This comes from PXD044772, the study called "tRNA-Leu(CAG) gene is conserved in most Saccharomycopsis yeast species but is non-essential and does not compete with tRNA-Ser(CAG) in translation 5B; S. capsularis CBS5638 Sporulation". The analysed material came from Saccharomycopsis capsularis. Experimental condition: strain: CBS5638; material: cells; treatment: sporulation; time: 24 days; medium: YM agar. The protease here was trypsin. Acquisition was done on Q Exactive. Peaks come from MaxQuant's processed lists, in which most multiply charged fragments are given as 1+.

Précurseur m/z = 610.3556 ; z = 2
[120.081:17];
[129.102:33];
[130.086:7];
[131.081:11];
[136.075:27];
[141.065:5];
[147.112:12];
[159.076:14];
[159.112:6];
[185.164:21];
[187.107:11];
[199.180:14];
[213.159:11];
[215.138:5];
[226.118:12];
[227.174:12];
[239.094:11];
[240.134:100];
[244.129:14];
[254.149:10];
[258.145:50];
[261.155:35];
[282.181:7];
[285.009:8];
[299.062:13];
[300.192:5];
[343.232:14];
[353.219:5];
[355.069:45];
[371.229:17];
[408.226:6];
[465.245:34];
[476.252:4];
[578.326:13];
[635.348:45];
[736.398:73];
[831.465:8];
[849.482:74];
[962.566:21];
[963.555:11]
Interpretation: ASVILTGLGFNK
Match confidence: high
PTMs: none
Intensity explained: 83%
Bonds covered: 10 of 11
Measured neutral mass: 1218.697 Da
What each peak is: 240.134 = b3-H2O | 849.482 = y8 | 736.398 = y7 | 258.145 = b3 | 635.348 = y6 | 261.155 = y2 | 465.245 = y4 | 129.102 = y1-H2O | 962.566 = y9 | 185.164 = int VI-CO | 371.229 = b4 | 120.081 = Imm-F | 244.129 = y2-NH3 | 199.180 = int IL-CO | 159.076 = b2 | 343.232 = a4 | 578.326 = y5 | 147.112 = y1 | 227.174 = int IL | 213.159 = int VI | 187.107 = int SV | 131.081 = a2 | 831.465 = y8-H2O | 130.086 = y1-NH3 | 282.181 = int SVI-H2O | 159.112 = int SV-CO | 408.226 = y3 | 141.065 = b2-H2O | 300.192 = int SVI | 215.138 = int LT | 353.219 = b4-H2O